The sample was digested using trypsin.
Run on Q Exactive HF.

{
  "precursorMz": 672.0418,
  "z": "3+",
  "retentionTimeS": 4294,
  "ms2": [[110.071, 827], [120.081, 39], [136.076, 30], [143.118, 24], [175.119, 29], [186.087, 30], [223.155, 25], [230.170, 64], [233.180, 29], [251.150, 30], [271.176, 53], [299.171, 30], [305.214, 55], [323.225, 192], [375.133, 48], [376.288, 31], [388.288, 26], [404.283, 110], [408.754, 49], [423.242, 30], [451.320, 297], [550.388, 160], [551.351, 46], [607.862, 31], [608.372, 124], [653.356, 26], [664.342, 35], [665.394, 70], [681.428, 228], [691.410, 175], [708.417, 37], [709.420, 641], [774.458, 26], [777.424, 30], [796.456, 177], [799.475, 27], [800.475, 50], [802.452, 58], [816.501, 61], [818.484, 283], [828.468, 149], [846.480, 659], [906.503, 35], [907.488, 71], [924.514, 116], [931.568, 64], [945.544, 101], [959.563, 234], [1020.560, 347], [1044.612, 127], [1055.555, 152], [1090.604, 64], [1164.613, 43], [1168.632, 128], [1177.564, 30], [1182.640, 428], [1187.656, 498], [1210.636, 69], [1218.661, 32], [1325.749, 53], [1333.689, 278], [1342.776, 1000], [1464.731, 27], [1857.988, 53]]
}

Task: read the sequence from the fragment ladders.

At charge 3+, a precursor m/z of 672.0418 gives a neutral mass of 2013.104 Da.

y series, read from the C-terminus, beginning at water plus a proton (19.018):
y1 451.320: +432.302 = K(+304.21)
y2 550.388: +99.068 = V
y3 681.428: +131.040 = M
y4 796.456: +115.028 = D
y5 924.514: +128.058 = Q
y6 1055.555: +131.041 = M
y7 1168.632: +113.077 = L/I
Delta (MH+ - last y): 845.48 = unidentified residues

b fragments, read from the N-terminus, starting with one proton (1.007):
b1 404.283: +403.276 = V with the terminal +304.21
b2 551.351: +147.068 = F
b3 608.372: +57.021 = G
b4 709.420: +101.048 = T
b5 846.480: +137.060 = H
b6 959.563: +113.083 = L/I
b7 1090.604: +131.041 = M
b8 1218.661: +128.057 = Q
b9 1333.689: +115.028 = D
b10 1464.731: +131.042 = M
From the end of the b ladder to the whole peptide (MH+, less water): 531.37 = maybe K(+304.21) + V; order not shown

Result: [TMTpro]-VFGTHLMQDMVK[TMTpro], 2013.104 Da (calculated). The steps do not tell L from I, so the letters chosen there are not shown by the ladders.

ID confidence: almost certain
What each peak is:
ion	m/z
y1	451.32
y2	550.39
y3	681.43
y4	796.46
y5	924.51
y6	1055.56
y7	1168.63
y8²⁺	653.36
b1	404.28
b2	551.35
b3	608.37
b4	709.42
b5	846.48
b6	959.56
b7	1090.60
b8	1218.66
b9	1333.69
b10	1464.73
y5-H2O	906.50
y5-NH3	907.49
b4-H2O	691.41
b5-H2O	828.47
a1	376.29
a5	818.48
a6	931.57
int. HL-CO	223.16
int. HL	251.15
int. MQD	375.13
imm H	110.07
imm F	120.08
cleaved tag	305.21